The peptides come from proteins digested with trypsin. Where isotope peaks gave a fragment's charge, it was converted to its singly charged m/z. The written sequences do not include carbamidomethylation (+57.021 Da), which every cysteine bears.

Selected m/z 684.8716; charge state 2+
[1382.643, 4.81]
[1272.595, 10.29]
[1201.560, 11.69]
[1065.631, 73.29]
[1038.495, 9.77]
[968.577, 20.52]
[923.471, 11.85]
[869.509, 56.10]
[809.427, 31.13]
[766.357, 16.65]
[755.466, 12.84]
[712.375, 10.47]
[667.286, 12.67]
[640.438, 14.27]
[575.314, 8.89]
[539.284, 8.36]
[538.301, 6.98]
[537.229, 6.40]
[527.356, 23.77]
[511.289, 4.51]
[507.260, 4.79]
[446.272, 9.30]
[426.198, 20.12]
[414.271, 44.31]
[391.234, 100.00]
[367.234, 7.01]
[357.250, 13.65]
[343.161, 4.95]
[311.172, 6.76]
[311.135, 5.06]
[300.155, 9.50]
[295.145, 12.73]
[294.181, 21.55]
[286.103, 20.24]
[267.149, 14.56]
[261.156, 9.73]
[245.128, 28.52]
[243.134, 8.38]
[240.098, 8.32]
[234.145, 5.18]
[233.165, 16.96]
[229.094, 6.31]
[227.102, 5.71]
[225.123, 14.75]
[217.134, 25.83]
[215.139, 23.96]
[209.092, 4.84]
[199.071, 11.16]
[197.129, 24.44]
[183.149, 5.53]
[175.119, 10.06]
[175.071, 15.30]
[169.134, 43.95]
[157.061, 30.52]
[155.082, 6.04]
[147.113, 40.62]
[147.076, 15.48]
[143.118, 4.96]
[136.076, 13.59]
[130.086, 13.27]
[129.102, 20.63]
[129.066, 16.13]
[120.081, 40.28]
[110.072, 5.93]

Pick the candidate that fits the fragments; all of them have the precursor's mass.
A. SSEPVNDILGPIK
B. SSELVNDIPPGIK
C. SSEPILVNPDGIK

Answer: A
Matches among the b and y ions: 10 for A, 4 for B and 4 for C.

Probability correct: 99%
Assignments: 147.113 -> y(1) | 357.250 -> y(3) | 414.271 -> y(4) | 527.356 -> y(5) | 640.438 -> y(6) | 755.466 -> y(7) | 869.509 -> y(8) | 968.577 -> y(9) | 1065.631 -> y(10) | 175.071 -> b(2) | 129.102 -> y(1)-H2O | 130.086 -> y(1)-NH3 | 157.061 -> b(2)-H2O | 286.103 -> b(3)-H2O | 147.076 -> a(2) | 311.172 -> int PVN | 343.161 -> int NDI | 426.198 -> int PVND | 539.284 -> int PVNDI